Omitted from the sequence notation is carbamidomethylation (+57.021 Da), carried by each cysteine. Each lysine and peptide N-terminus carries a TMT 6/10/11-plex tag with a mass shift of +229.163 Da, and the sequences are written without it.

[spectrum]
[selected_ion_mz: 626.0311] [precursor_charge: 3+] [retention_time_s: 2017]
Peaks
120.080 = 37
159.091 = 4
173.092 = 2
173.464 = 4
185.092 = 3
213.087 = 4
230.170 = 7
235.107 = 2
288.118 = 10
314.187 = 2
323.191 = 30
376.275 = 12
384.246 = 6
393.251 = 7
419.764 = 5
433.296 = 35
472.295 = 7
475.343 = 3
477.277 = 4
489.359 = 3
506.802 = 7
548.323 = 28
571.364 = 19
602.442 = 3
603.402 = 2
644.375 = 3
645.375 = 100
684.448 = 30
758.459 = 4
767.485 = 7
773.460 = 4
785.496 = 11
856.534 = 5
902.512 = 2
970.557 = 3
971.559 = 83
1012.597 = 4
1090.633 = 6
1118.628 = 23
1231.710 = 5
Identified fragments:
376.275: y(1) +K
433.296: y(2) +G
548.323: y(3) +D
645.375: y(4) +P
323.191: y(4)^2
758.459: y(5) +L
472.295: b(2) +LE
571.364: b(3) +V
684.448: b(4) +L
785.496: b(5) +T
856.534: b(6) +A
971.559: b(7) +D
1118.628: b(8) +F
1231.710: b(9) +L
314.187: y(4)-H2O^2
767.485: b(5)-H2O
1090.633: a(8)
173.092: internal TA
185.092: internal PD-CO
213.087: internal PD
288.118: internal TAD
120.080: imm F
230.170: intact tag
Best match: LEVLTADFLPDGK [confident]
Formula: C81[13C]8H144N16[15N]2O25; Theoretical neutral mass: 1875.0759 Da; Mass error: -2.4 ppm; Explained intensity: 88%; Cleavages seen: 11 of 12; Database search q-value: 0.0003; Species: Chaetomium thermophilum; Precursor neutral mass: 1875.071 Da; Stretches of unproven order: L1-E2

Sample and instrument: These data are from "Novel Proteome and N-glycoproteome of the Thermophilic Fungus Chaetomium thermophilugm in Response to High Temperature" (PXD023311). Organism(s): Thermochaetoides thermophila. Recorded for this sample: strain: CGMCC 3.17990; material: mycelium; medium: CCM medium; time: 3 days growth; temperature: 30, 50 and 55 °C mixed in one TMT set; fraction: 4. Proteins were digested with trypsin. Note that the data were acquired on Q Exactive Plus with HCD fragmentation.